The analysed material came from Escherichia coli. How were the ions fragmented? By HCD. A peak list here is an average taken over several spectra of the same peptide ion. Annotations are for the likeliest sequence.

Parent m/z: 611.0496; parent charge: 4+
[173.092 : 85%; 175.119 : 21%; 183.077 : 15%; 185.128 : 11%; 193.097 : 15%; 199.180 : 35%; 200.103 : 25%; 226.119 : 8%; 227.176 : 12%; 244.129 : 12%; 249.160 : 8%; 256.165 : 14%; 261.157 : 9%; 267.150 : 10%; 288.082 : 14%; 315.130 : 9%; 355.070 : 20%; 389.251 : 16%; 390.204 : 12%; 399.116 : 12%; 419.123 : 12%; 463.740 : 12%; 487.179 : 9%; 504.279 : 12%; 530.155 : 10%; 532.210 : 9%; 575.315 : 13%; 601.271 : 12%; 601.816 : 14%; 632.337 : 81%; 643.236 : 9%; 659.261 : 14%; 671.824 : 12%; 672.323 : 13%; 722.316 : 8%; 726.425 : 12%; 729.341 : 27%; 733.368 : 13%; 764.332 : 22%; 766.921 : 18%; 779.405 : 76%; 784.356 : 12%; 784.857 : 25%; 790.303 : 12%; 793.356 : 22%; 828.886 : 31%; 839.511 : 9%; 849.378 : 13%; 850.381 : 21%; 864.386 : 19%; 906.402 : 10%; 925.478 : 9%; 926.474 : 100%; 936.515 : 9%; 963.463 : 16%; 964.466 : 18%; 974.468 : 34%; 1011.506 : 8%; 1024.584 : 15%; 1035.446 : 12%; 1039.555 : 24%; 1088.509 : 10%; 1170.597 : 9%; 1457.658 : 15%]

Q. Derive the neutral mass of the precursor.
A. Take the m/z, subtract 1.00728, multiply what remains by 4, and you get 2440.169 Da.

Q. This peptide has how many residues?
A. Number of residues: 22.

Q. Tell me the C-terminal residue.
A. K, lysine.

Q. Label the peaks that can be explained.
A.
ion	m/z
TA internal	173.092
IL-CO internal	199.180
AQ internal	200.103
IL internal	227.176
y4-NH3++	244.129
IF internal	261.157
DGD internal	288.082
AQD internal	315.130
y3+	389.251
y7++	390.204
DGDM internal	419.123
y8++	463.740
y4+	504.279
y5+	575.315
y6+	632.337
y12++	671.824
y12++ 13C	672.323
y13++	729.341
y7+	779.405
y14-H2O++	784.356
y14-NH3++	784.857
y15++	828.886
y8+	926.474
y9+	1039.555
y10+	1170.597
y13+	1457.658

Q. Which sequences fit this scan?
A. DILDRTAAQDGDMIFFGADNKK
Match probability: 98%

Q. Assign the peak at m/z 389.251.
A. The peak at m/z 389.251 is the ion y3+, which here means the last 3 residues (NKK), charge 1+.

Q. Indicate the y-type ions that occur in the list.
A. y3, y4, y5, y6, y7, y8, y9, y10, y12, y13 and y15.